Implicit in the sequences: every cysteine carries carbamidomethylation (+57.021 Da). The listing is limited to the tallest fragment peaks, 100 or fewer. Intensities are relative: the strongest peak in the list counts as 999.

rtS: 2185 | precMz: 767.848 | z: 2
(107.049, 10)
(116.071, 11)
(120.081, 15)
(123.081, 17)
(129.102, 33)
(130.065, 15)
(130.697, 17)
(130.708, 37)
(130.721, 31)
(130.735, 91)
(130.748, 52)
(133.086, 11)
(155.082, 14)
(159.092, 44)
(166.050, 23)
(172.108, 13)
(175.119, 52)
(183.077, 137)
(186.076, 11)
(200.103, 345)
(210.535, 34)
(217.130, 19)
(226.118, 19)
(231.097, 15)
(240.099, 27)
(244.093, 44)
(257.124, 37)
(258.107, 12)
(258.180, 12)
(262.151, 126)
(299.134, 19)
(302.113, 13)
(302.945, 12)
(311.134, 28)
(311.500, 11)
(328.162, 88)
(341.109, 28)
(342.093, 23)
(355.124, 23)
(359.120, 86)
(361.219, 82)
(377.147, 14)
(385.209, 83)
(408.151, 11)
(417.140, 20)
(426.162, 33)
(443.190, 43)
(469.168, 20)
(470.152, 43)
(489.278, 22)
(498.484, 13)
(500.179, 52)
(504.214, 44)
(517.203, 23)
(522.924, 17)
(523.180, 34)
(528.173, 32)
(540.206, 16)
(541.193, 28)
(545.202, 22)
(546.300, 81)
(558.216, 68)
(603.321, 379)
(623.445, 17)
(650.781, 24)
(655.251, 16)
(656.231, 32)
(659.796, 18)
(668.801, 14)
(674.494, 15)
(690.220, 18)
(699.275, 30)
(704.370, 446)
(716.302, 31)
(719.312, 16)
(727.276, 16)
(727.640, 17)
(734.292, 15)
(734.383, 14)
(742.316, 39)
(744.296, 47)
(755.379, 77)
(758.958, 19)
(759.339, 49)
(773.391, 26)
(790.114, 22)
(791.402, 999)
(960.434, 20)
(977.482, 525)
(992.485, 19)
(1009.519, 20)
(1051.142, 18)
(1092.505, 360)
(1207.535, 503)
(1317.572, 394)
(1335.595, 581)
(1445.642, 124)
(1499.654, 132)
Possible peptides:
#1 AQQDDWSTGGQVSR: confident
PTMs: none | Molecular formula: C62H95N21O25 | Theoretical neutral mass: 1533.6808 Da | Cleavages seen: 12 of 13 | Source protein: N-terminal kinase-like protein (SCYL1, Q96KG9) | Protein's organism: Homo sapiens | Neutral mass: 1533.681 Da
Assigned peaks:
159.092 W immonium
172.108 a2
175.119 y1
183.077 b2-NH3
200.103 b2
244.093 internal-QD
257.124 internal-QQ
262.151 y2
302.113 internal-DW
311.134 b3-NH3
328.162 b3
359.120 internal-QDD
361.219 y3
417.140 internal-DDW
426.162 b4-NH3
443.190 b4
489.278 y4
540.206 b5-H2O
541.193 b5-NH3
545.202 internal-QDDW
546.300 y5
558.216 b5
603.321 y6
704.370 y7
716.302 a6
727.276 b6-NH3
744.296 b6
759.339 prec-NH3(2+)
773.391 y8-H2O
791.402 y8
977.482 y9
1092.505 y10
1207.535 y11
1317.572 y12-H2O
1335.595 y12
1445.642 y13-H2O

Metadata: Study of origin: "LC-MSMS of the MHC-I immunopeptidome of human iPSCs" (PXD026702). The biological material was derived from Homo sapiens. Was there a digestion step? No, the peptides were measured without protease treatment. Source instrument: Q Exactive HF.